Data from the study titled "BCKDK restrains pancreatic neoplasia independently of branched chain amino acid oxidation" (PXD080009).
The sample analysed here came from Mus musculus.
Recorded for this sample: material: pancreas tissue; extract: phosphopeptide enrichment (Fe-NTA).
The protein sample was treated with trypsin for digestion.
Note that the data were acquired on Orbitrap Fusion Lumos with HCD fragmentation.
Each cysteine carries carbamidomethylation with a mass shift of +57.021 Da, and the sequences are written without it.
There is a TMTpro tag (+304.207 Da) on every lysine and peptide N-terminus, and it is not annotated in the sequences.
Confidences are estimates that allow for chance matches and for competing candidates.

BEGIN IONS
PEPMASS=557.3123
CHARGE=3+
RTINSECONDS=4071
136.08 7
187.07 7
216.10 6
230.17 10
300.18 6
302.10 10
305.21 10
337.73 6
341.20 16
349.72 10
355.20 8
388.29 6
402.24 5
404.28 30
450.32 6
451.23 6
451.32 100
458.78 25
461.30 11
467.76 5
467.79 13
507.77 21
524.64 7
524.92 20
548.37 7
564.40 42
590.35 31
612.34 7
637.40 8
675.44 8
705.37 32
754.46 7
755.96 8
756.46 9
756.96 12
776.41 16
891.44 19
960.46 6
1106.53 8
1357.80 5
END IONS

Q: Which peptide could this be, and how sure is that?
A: VGEN[Deamidated]ADSQIK
Certainty: near certain, 99%
Also possible: nothing close

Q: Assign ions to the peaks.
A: 187.07 -> internal GE, 216.10 -> internal SQ, 302.10 -> internal GEN[Deamidated], 305.21 -> cleaved tag, 404.28 -> b1, 451.32 -> y1, 461.30 -> b2, 564.40 -> y2, 590.35 -> b3, 675.44 -> y3-NH3, 705.37 -> b4, 776.41 -> b5, 891.44 -> b6, 960.46 -> b7-H2O, 1106.53 -> b8

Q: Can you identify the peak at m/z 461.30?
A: It is b2 at m/z 461.30: the first 2 residues (VG), charge 1+.

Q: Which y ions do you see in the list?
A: y1 and y2.

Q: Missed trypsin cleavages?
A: No, none.